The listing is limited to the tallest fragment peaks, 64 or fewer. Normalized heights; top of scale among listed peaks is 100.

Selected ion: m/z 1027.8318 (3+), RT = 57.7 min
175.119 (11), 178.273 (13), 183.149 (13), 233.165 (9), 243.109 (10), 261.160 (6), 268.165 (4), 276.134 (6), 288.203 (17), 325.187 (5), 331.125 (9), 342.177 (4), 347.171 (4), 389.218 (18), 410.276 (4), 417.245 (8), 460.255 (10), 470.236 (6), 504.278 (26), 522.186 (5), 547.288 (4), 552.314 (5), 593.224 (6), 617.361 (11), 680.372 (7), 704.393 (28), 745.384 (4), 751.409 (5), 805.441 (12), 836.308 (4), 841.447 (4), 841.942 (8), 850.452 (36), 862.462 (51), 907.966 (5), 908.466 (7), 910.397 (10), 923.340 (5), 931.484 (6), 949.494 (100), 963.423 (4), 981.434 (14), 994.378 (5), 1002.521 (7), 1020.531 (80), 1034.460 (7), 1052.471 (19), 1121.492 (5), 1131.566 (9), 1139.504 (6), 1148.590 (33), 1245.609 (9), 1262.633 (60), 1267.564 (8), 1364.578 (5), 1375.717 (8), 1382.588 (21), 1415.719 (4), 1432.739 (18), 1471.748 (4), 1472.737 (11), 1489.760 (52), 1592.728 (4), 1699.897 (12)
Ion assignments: y1 (175.119) | a2 (233.165) | int(NQ) (243.109) | b2 (261.160) | int(PIG) (268.165) | int(FQ) (276.134) | y2 (288.203) | int(PIGG) (325.187) | int(SQD) (331.125) | int(GGLN) (342.177) | int(FQA) (347.171) | b3 (389.218) | y3 (417.245) | b4 (460.255) | y4 (504.278) | b5 (547.288) | int(PIGGLN) (552.314) | y5 (617.361) | y6 (704.393) | y15++ (745.384) | y7 (805.441) | y17-H2O++ (841.447) | y17-NH3++ (841.942) | y17++ (850.452) | y8 (862.462) | y18++ (907.966) | y18++ M+1 (908.466) | b8 (910.397) | y9-H2O (931.484) | y9 (949.494) | b9-H2O (963.423) | b9 (981.434) | y10-H2O (1002.521) | y10 (1020.531) | b10-H2O (1034.460) | b10 (1052.471) | b11-H2O (1121.492) | y11-NH3 (1131.566) | b11 (1139.504) | y11 (1148.590) | y12-NH3 (1245.609) | y12 (1262.633) | b12 (1267.564) | b13-H2O (1364.578) | y13 (1375.717) | b13 (1382.588) | y14-NH3 (1415.719) | y14 (1432.739) | y15-H2O (1471.748) | y15-NH3 (1472.737) | y15 (1489.760) | b15 (1592.728) | y17 (1699.897)
Peptide candidates:
  LFQASTM(+15.99)DAASQDPIGGLNQASGTSLSEIR (prob. 99%)
PTMs: oxidation on M7
Chemical formula: C128H209N37O49S
Mass error: +0.5 ppm
Cleavages seen: 25 of 29
From protein: Minichromosome maintenance protein 5 (MCM5, P29496)
Location: 683-712
Organism: Saccharomyces cerevisiae
Order not fixed by the main ion series: L1-F2, T6-D8, P14-I15

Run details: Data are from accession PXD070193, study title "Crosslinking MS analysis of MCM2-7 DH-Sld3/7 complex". The sample under study is from Saccharomyces cerevisiae. Recorded for this sample: run type: fraction series; material: purified MCM2-7 double hexamer-Sld3/Sld7 protein complex; treatment: BS3 crosslinking; dose: 5 mM BS3; extract: tryptic peptides, size exclusion enriched crosslinked peptides; fraction: SEC fraction 7. Digested with trypsin. The peptides were measured on Orbitrap Fusion Lumos.